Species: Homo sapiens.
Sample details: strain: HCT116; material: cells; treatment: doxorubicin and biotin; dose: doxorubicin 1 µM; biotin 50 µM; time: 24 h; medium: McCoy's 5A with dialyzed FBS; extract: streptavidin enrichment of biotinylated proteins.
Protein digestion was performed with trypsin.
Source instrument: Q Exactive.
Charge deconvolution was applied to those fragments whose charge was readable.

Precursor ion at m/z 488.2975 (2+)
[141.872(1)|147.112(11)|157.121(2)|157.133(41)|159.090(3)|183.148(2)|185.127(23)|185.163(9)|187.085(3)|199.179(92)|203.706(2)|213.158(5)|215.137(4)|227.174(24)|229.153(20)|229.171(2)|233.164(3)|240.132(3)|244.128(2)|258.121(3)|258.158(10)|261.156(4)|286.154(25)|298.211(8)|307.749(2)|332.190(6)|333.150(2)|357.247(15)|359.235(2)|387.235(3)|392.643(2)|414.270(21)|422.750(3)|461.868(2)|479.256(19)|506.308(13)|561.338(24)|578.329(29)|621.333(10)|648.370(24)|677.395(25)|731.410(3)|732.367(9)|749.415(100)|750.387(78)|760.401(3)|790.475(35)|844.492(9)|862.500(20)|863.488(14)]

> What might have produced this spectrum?
LLTSFGPLK
Est. probability: 99%
Also possible: -

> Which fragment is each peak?
y1	147.112
y3	357.247
y4	414.270
y5	561.338
y6	648.370
y7	749.415
y8	862.500
b2	227.174
y7-H2O	731.410
y8-H2O	844.492
y8-H2O(2+)	422.750
a2	199.179
int(LT)	215.137

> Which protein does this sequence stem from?
Splicing factor U2AF 65 kDa subunit (U2AF2, P26368), residues 278 to 286.

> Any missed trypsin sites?
No missed cleavages.